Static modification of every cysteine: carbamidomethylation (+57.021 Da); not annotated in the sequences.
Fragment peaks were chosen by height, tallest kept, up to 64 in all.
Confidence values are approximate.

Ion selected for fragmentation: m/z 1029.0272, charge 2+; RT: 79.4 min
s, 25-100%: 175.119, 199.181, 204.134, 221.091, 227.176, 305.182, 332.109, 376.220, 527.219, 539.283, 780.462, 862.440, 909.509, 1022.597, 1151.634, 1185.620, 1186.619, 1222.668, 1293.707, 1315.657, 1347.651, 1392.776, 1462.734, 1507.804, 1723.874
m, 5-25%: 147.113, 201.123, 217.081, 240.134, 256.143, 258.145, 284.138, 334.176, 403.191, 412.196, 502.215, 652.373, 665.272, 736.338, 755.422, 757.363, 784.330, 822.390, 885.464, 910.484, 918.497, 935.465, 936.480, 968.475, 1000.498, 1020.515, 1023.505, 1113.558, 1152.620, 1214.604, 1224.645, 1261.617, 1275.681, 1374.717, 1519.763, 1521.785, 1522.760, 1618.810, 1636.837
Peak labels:
147.113	y1
204.134	y2
305.182	y3
376.220	y4
539.283	y5
652.373	y6
780.462	y7
909.509	y8
1022.597	y9
1151.634	y10
1222.668	y11
1293.707	y12
1392.776	y13
1507.804	y14
1636.837	y15
1723.874	y16
862.440	y16 2+
221.091	b2
334.176	b3
665.272	b6
1275.681	y12-H2O
1020.515	p-NH3 2+
201.123	internal IS
217.081	internal SE
240.134	internal EK-H2O
258.145	internal EK
332.109	internal SED
Possible identities:
#1 YGISEDVAAELEKIYATGK, probability 0.99
Formula: C92H145N21O32
Precursor mass error: +1.6 ppm
Cleavages seen: 17 of 18
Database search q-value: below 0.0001
Precursor neutral mass: 2056.040 Da
Residues whose order the peaks leave open: Y1-G2

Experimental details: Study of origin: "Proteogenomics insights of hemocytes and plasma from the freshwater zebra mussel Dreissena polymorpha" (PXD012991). The specimen is from Dreissena polymorpha. Protease: trypsin. Data were collected on Q Exactive.